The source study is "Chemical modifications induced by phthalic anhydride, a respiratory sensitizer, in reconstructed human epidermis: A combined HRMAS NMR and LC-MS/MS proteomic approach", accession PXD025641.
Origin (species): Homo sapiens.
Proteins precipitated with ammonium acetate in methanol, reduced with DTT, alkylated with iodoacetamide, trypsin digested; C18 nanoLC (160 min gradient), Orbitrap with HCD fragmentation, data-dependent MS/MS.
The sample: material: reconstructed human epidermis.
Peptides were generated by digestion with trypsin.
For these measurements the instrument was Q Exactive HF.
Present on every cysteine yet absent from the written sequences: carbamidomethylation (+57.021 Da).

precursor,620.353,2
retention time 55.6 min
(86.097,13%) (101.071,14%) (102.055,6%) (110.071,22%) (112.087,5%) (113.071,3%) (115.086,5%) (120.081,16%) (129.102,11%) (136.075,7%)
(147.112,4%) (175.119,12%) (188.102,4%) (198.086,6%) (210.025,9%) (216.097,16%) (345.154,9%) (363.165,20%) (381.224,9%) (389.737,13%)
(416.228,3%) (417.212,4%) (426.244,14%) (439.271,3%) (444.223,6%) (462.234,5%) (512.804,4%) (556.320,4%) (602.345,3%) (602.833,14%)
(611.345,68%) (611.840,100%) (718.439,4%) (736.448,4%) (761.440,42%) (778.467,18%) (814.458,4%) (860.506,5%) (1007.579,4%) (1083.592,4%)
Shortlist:
1) QSFVPVRPGPR (0.99)
PTMs: none | Bond coverage: 6 of 10 | Protein match: Protein-glutamine gamma-glutamyltransferase K (TGM1, P22735) | Taxon: Homo sapiens | Observed mass: 1238.691 Da
Explained peaks:
y1	175.12
y4	426.24
y7	778.47
y7(2+)	389.74
y8(2+)	439.27
y9(2+)	512.80
y10(2+)	556.32
b2	216.10
b3	363.17
b4	462.23
b7	814.46
y7-NH3	761.44
y7-NH3(2+)	381.22
y8-NH3	860.51
y9-NH3	1007.58
b2-H2O	198.09
b3-H2O	345.15
b4-H2O	444.22
a1	101.07
a2	188.10
precursor-H2O(2+)	611.35
precursor-NH3(2+)	611.84
R-NH3 immonium	112.09
F immonium	120.08